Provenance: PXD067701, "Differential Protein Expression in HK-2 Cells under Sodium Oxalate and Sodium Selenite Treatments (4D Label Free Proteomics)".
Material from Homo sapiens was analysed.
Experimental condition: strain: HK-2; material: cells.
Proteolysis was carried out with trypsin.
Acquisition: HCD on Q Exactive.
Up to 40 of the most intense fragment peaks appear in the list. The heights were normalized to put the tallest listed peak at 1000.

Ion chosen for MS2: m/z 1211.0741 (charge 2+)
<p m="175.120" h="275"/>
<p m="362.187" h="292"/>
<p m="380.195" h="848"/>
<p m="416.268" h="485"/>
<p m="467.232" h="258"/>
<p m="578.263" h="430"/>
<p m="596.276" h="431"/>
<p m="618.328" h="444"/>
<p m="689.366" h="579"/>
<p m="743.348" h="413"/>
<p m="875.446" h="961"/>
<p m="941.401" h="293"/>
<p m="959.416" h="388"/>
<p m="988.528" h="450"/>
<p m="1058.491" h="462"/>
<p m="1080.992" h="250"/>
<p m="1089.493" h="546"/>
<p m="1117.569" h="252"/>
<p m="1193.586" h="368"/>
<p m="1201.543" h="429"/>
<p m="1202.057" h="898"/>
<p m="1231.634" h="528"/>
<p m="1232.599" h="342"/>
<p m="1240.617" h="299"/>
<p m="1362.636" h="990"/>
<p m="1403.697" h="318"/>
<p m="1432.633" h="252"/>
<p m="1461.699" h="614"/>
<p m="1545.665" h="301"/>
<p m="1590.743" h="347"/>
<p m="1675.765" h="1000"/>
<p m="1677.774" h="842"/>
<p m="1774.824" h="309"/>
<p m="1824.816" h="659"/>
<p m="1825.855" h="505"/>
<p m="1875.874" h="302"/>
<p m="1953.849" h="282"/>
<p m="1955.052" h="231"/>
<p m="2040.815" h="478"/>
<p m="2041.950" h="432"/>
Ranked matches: {"ELHSEFSEVMN[+0.9840]EIWASDQIR": "good"}
Monoisotopic mass: 2420.0954 Da
Precursor mass error: +15.8 ppm
Bond coverage: 14 of 19
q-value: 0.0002
Taxon: Homo sapiens
Fragment assignments: 175.12 (y1), 362.19 (b3-H2O), 380.20 (b3), 416.27 (y3), 467.23 (b4), 578.26 (b5-H2O), 596.28 (b5), 618.33 (y5), 689.37 (y6), 743.35 (b6), 875.45 (y7), 941.40 (b8-H2O), 959.42 (b8), 988.53 (y8), 1058.49 (b9), 1080.99 (y18-H2O++), 1117.57 (y9), 1202.06 (precursor-H2O++), 1232.60 (y10), 1825.86 (y15), 2041.95 (y17)